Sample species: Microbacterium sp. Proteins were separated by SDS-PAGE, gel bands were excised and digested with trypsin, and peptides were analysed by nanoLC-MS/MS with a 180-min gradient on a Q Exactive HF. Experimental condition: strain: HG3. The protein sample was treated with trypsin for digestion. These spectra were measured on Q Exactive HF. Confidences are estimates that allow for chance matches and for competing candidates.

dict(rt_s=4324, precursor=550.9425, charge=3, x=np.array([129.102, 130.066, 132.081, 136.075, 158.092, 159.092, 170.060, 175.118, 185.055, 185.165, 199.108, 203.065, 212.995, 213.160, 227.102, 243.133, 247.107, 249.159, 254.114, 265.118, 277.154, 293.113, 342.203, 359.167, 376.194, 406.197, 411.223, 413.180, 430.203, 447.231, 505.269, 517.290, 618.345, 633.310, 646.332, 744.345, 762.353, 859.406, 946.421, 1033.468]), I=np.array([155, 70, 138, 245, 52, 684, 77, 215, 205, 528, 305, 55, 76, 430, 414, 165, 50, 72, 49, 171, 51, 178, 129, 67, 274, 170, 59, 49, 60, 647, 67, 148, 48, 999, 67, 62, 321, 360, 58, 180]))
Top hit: VLEYLSSPEWANSR
Match probability: 99%
Monoisotopic mass: 1649.8049 Da
Mass error: +0.4 ppm
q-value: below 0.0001
Observed mass: 1649.806 Da
Residues the ladder does not order: V1-L2, N12-S13
Peak identities:
* 136.075 = immonium Y
* 158.092 = y1-NH3
* 159.092 = immonium W
* 175.118 = y1
* 185.165 = a2
* 199.108 = internal PE-CO
* 213.160 = b2
* 227.102 = internal PE
* 243.133 = internal LE
* 249.159 = internal YL-CO
* 265.118 = internal EY-CO
* 277.154 = internal YL
* 293.113 = internal EY
* 342.203 = b3
* 359.167 = y3-NH3
* 376.194 = y3
* 406.197 = internal LEY
* 413.180 = internal PEW
* 430.203 = y7++
* 447.231 = y4
* 505.269 = b4
* 618.345 = b5
* 633.310 = y5
* 744.345 = y6-H2O
* 762.353 = y6
* 859.406 = y7
* 1033.468 = y9